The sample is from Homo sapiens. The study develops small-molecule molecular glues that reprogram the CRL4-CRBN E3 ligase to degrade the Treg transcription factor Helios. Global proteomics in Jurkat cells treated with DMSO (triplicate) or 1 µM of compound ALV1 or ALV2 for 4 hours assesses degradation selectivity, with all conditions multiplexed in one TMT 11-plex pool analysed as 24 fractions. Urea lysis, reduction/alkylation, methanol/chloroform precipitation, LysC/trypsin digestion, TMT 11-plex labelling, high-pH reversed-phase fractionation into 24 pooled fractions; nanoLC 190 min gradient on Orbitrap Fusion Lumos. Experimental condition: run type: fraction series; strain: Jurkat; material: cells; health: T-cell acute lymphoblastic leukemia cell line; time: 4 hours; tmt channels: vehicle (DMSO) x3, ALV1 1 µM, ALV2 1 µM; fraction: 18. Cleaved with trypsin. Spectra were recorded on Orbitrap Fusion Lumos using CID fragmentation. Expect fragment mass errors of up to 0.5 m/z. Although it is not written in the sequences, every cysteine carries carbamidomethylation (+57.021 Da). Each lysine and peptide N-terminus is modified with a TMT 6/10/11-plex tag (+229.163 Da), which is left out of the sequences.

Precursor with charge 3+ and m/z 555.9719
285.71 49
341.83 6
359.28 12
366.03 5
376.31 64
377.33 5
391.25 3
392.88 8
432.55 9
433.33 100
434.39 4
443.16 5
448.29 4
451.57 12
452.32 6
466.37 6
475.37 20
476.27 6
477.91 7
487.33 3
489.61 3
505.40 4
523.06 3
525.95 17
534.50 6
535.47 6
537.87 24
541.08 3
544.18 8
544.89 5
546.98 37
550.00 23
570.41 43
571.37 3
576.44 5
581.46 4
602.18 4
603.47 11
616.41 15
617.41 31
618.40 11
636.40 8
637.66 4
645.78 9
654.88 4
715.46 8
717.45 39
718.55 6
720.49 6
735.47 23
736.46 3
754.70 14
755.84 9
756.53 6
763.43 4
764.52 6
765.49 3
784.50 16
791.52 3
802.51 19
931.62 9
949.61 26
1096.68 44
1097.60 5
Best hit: QEEVSFFHGK [very high]
Formula: C71[13C]8H118N16[15N]2O21
Precursor mass error: +0.6 ppm
Cleavages seen: 9 of 9
Observed mass: 1664.894 Da
Ions assigned:
* 376.31 = y(1)
* 433.33 = y(2)
* 570.41 = y(3)
* 285.71 = y(3)^2
* 717.45 = y(4)
* 525.95 = y(7)^2
* 654.88 = y(9)^2
* 487.33 = b(2)
* 616.41 = b(3)
* 715.46 = b(4)
* 802.51 = b(5)
* 949.61 = b(6)
* 475.37 = b(6)^2
* 1096.68 = b(7)
* 617.41 = b(8)^2
* 784.50 = b(5)-18
* 392.88 = b(5)-18^2
* 931.62 = b(6)-18
* 466.37 = b(6)-18^2
* 359.28 = y(1)-17 or y(4)^2
* 645.78 = b(9)^2 or y(9)-18^2
* 550.00 = p-18^3
* 377.33 = y(1) iso1
* 434.39 = y(2) iso1
* 571.37 = y(3) iso1
* 718.55 = y(4) iso1
* 1097.60 = b(7) iso1